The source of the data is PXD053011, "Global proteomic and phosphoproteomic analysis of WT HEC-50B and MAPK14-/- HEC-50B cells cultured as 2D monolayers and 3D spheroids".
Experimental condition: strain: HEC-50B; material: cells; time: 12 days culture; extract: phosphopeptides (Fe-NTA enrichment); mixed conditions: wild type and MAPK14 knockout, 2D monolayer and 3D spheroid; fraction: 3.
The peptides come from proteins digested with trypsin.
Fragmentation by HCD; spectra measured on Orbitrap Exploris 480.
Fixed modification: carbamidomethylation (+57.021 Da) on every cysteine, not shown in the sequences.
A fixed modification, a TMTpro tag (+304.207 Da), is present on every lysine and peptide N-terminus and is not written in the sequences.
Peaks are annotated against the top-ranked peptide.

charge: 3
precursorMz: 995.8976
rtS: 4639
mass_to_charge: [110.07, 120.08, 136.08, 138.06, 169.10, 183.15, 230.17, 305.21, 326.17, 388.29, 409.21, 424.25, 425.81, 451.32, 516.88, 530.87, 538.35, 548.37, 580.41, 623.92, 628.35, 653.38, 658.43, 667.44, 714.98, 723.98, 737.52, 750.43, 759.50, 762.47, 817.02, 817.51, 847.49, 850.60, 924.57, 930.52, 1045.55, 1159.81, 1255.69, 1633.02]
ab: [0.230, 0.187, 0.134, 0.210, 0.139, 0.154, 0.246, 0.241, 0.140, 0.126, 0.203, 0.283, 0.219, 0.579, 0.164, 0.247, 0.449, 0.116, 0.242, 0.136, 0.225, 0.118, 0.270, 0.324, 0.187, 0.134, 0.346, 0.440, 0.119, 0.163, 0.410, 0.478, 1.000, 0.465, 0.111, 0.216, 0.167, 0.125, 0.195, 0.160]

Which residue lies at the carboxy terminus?
The residue is lysine (K).

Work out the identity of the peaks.
305.21 -> cleaved tag, 326.17 -> DPL internal, 424.25 -> y5++, 425.81 -> b2++, 451.32 -> y1, 530.87 -> b4++, 538.35 -> y2, 580.41 -> b5++, 623.92 -> b6++, 628.35 -> y9-H3PO4++, 653.38 -> y3, 658.43 -> b7-H2O++, 667.44 -> b7++, 714.98 -> b8-H2O++, 723.98 -> b8++, 737.52 -> b1, 750.43 -> y4, 759.50 -> b9++, 817.02 -> b10++, 817.51 -> b10++ iso1, 847.49 -> y5, 850.60 -> b2, 930.52 -> y6-H3PO4, 1045.55 -> y7-H3PO4, 1159.81 -> b5, 1255.69 -> y9-H3PO4, 1633.02 -> b10

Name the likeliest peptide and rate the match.
#1 KIPIVSSLADPLDT[Phospho]PPDSK (prob. 99%)

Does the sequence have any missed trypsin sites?
1 in total, after K1.

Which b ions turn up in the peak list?
b1, b2, b4, b5, b6, b7, b8, b9 and b10.